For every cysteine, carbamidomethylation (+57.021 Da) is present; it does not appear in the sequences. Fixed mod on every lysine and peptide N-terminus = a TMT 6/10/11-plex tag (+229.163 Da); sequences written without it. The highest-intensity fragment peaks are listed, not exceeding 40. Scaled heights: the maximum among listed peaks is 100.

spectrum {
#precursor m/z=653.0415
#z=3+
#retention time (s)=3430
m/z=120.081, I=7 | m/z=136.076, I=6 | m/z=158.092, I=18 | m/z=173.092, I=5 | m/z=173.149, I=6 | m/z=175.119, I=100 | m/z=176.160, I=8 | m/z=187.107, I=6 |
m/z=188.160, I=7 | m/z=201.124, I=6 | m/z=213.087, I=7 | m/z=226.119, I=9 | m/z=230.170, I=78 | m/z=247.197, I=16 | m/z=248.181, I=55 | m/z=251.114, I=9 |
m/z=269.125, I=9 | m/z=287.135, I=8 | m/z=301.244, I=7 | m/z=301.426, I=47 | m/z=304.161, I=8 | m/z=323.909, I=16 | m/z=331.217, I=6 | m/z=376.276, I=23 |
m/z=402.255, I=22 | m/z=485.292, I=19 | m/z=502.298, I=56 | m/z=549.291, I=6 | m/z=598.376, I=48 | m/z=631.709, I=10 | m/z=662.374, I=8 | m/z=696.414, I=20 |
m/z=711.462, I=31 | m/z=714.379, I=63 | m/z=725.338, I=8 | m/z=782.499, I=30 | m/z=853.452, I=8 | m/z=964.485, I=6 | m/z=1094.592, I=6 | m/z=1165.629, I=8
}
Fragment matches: 175.119 = y1; 304.161 = y2; 502.298 = y4; 714.379 = y6; 331.217 = b1; 402.255 = b2; 549.291 = b3; 662.374 = b4; 158.092 = y1-17; 287.135 = y2-17; 853.452 = y7-17; 1094.592 = y9-17; 1165.629 = y10-17; 485.292 = b3-64; 598.376 = b4-64; 711.462 = b5-64; 782.499 = b6-64; 631.709 = p-64^3; 213.087 = int PD; 230.170 = intact tag
Possible peptides: {"TAM[Oxidation]LLALQRPDVVER": "high"}
Monoisotopic mass: 1956.1029 Da
Error: -0.1 ppm
From protein: sn-1-specific diacylglycerol lipase ABHD11 (Abhd11, Q8K4F5)
Measured neutral mass: 1956.103 Da

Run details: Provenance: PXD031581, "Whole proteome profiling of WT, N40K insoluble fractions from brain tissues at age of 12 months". Organism of origin: Mus musculus. The sample: run type: fraction series; material: hippocampus; time: 12 months of age; extract: RIPA-insoluble fraction (8 M urea, 2% SDS); tmt mix: wild type and N40K transgenic; fraction: 32. Cleaved with trypsin. For these measurements the instrument was Q Exactive HF and fragmentation was done by HCD.